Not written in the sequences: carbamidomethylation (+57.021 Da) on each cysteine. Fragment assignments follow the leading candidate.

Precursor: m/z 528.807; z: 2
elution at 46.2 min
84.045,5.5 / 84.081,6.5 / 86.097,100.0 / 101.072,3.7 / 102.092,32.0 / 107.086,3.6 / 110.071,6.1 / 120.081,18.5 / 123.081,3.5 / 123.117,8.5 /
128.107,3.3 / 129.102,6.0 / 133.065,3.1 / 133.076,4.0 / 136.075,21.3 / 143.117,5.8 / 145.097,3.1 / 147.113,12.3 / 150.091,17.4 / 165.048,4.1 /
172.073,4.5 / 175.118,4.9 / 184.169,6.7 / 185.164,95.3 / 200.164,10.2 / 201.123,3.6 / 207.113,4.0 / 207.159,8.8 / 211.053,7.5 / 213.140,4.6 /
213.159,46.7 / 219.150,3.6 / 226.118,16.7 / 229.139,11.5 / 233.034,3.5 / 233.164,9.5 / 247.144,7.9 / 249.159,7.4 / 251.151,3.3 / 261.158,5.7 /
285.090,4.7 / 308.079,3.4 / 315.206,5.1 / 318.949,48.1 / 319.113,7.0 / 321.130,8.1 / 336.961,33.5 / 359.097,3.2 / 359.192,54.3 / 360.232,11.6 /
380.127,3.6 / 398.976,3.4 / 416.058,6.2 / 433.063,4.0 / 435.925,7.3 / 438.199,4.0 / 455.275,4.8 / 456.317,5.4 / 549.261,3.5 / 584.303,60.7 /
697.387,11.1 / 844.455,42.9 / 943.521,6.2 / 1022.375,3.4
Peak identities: 147.113 = y1 +K, 359.192 = y3 +PD, 584.303 = y5 +PQ, 697.387 = y6 +L, 844.455 = y7 +F, 943.521 = y8 +V, 213.159 = b2 +IV, 360.232 = b3 +F, 129.102 = y1-H2O, 185.164 = a2, 219.150 = int. VF-CO, 226.118 = int. PQ, 233.164 = int. FL-CO, 247.144 = int. VF, 261.158 = int. FL, 438.199 = int. PQPD, 84.045 = imm(Q-NH3), 84.081 = imm(K-NH3), 86.097 = imm(L/I), 101.072 = imm(Q), 120.081 = imm(F)
Proposed peptides:
1. IVFLPQPDK [firm, 99%]
Modified residues: none
Share of listed intensity explained: 60%
Bonds covered: 6 of 8
Protein match: Prostaglandin-H2 D-isomerase (Ptgds, O09114)
Residues: 177-185
Taxon: Mus musculus
Precursor neutral mass: 1055.599 Da
Cleavage: one end was not made by the enzyme
Stretches of unproven order: P5-Q6, P7-D8

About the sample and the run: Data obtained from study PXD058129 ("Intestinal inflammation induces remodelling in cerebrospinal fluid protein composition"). Taxon: Mus musculus. Recorded for this sample: material: cerebrospinal fluid; extract: ENRICH-iST bead enrichment. The enzyme used for digestion was trypsin. Measurements were performed with Q Exactive as the instrument.